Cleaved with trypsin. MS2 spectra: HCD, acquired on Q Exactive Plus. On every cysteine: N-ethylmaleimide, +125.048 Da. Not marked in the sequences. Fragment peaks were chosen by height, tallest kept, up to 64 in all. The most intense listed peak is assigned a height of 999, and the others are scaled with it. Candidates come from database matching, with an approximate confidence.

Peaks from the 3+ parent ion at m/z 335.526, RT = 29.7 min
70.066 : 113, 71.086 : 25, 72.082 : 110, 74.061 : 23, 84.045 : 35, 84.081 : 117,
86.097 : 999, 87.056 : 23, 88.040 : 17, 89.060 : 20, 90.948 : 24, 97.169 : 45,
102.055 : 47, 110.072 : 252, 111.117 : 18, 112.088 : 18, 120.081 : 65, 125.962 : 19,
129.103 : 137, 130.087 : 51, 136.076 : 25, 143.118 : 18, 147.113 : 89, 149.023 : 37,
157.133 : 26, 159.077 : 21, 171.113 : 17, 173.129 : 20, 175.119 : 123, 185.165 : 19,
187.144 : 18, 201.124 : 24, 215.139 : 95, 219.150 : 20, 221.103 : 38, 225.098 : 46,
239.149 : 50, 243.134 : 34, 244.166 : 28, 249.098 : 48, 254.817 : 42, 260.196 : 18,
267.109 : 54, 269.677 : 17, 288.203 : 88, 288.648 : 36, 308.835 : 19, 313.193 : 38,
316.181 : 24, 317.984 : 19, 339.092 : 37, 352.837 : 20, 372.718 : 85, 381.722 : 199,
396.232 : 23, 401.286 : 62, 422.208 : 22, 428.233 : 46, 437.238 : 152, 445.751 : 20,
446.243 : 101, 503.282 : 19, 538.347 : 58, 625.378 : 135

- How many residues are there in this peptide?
  8 amino acid residues.

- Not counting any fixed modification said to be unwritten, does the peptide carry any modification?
  No.

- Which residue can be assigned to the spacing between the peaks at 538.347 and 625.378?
  A difference of 87.031 is observed; it matches serine (S), residue mass 87.032.

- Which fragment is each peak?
  175.119 (y1), 288.203 (y2), 401.286 (y3), 538.347 (y4), 269.677 (y4++), 625.378 (y5), 313.193 (y5++), 381.722 (y6++), 254.817 (y6+++), 446.243 (y7++), 243.134 (b2), 372.718 (y6-H2O++), 437.238 (y7-H2O++), 215.139 (a2), 225.098 (int HS), 249.098 (int EH-H2O), 267.109 (int EH), 84.045 (E-H2O immonium), 86.097 (L/I immonium), 102.055 (E immonium), 110.072 (H immonium), 112.088 (R-NH3 immonium)

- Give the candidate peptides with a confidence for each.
  1. LEHSHILR	0.99